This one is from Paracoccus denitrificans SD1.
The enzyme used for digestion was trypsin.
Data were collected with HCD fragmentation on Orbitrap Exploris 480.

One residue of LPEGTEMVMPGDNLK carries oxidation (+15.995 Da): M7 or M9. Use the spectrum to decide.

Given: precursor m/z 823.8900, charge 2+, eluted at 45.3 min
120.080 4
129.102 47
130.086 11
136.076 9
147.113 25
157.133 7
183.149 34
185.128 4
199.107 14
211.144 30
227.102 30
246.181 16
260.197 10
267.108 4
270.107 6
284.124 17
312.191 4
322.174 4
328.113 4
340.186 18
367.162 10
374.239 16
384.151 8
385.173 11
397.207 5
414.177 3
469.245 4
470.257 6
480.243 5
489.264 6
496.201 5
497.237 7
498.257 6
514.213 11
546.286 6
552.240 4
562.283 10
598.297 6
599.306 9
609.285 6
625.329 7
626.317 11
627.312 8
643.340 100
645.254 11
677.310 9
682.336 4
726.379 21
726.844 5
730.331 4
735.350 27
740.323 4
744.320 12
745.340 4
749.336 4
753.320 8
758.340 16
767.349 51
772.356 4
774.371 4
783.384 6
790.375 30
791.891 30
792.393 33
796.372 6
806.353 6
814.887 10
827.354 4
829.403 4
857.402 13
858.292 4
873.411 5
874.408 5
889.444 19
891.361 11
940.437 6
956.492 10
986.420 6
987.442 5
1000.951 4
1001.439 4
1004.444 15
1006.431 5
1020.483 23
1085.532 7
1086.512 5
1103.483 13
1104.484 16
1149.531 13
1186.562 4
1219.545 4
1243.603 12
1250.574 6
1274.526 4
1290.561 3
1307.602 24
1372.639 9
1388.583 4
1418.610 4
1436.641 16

The location is M9: LPEGTEMVM(ox)PGDNLK. When tested against y7+ at 790.375, b8+ at 857.402 and y8+ at 889.444, the placement at M9 holds and the placement at M7 does not.

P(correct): 99%
Peak labels:
129.10 y1-H2O+
130.09 y1-NH3+
147.11 y1+
183.15 a2+
199.11 int(PE-CO)
211.14 b2+
227.10 int(PE)
260.20 y2+
270.11 int(PGD)
284.12 int(PEG)
312.19 a3+
322.17 b3-H2O+
340.19 b3+
374.24 y3+
384.15 int(PGDN)
385.17 int(PEGT)
397.21 b4+
470.26 a5+
480.24 b5-H2O+
489.26 y4+
497.24 int(PGDNL)
498.26 b5+
514.21 int(PEGTE)
546.29 y5+
609.29 b6-H2O+
625.33 y6-H2O+
626.32 y6-NH3+
643.34 y6+
645.25 int(PEGTEM)
726.38 y7-CH4SO+
735.35 y14-CH4SO++
740.32 b7-H2O+
758.34 b7+
767.35 y14++
790.38 y7+
791.89 prec-CH4SO++
792.39 prec-CH4SO++ iso1
814.89 prec-H2O++
857.40 b8+
889.44 y8+
940.44 b9-CH4SO+
956.49 y9-CH4SO+
1004.44 b9+
1020.48 y9+
1085.53 y10-CH4SO+
1149.53 y10+
1243.60 y12-CH4SO+
1250.57 y11+
1290.56 y12-NH3+
1307.60 y12+
1372.64 y13-CH4SO+
1436.64 y13+
Further peaks fit a co-eluting peptide: AIFHEFQGGSYKPDDVDGSGDVK (3+), giving b2+ 185.13, y2+ 246.18, y6+ 562.28, b5+ 598.30, y7+ 677.31, y10+ 1006.43, y11+ 1103.48